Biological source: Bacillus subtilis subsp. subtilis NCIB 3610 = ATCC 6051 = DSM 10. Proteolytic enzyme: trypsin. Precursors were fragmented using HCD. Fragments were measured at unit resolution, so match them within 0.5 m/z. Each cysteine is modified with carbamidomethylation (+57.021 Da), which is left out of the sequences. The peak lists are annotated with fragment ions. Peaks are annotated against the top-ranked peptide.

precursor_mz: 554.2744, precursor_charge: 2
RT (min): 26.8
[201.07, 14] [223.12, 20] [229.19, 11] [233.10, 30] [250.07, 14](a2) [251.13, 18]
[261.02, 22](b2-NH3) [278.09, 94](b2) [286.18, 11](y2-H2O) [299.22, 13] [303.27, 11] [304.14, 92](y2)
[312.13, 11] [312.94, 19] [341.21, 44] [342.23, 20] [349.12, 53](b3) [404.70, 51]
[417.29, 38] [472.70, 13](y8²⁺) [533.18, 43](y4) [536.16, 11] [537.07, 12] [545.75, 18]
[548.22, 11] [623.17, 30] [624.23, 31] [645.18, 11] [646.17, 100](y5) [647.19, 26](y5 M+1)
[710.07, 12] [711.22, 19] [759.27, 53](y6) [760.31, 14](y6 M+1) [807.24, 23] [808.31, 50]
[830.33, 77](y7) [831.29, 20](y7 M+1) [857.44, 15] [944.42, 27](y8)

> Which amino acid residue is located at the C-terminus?
R (arginine).

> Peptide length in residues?
9 residues long.

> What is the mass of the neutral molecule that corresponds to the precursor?
Mass (neutral) 1106.534 Da, computed as (m/z − 1.00728) × 2.

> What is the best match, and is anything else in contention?
YNALINDER 99%

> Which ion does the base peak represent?
The ion observed at m/z 646.17 is y5. It represents the last 5 residues (INDER), charge 1+.